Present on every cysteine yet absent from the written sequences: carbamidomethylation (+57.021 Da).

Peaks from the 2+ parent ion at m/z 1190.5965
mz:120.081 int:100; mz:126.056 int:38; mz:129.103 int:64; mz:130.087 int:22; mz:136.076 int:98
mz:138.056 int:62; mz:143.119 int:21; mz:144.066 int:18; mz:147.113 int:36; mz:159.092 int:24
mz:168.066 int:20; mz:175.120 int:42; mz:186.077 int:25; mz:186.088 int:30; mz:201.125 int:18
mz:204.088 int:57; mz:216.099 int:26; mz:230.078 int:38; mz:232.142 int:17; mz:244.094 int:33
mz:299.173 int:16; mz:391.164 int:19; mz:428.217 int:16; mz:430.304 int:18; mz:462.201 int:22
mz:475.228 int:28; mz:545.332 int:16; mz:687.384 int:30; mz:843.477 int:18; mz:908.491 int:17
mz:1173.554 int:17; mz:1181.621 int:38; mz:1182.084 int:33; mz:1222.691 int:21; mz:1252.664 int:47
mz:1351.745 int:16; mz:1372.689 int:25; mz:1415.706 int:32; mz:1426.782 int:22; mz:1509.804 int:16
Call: DNFSATGNFGFGIQEHIDLGIK [strong]
PTMs: none | Chemical formula: C107H158N28O34 | Error: +12.1 ppm | Backbone bonds with an ion: 6 of 21 | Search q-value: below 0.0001
Labelled peaks:
| m/z | ion |
|---|---|
| 147.11 | y1 |
| 430.30 | y4 |
| 545.33 | y5 |
| 1222.69 | y11 |
| 1426.78 | y13 |
| 230.08 | b2 |
| 129.10 | y1-H2O |
| 130.09 | y1-NH3 |
| 1351.75 | y12-H2O |
| 1182.08 | prec-NH3 2+ |
| 299.17 | internal-GIQ |
| 428.22 | internal-GIQE |
| 120.08 | imm(F) |

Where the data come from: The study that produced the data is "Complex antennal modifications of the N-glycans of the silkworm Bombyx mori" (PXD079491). The sample was prepared from Bombyx mori. The study characterises the N-glycome and N-glycoproteome of the silkworm Bombyx mori larvae and pupae, including virus-susceptible and virus-resistant strains, and finds glucuronylated and phosphorylcholine-modified glycans. The deposited run is a HILIC-enriched tryptic glycopeptide sample used to identify which proteins carry these glycans. The sample: extract: HILIC glycopeptide enrichment, trypsin in-solution digest. The proteins had been digested by trypsin. The fragmentation method was HCD, and the measurements were made on Q Exactive HF.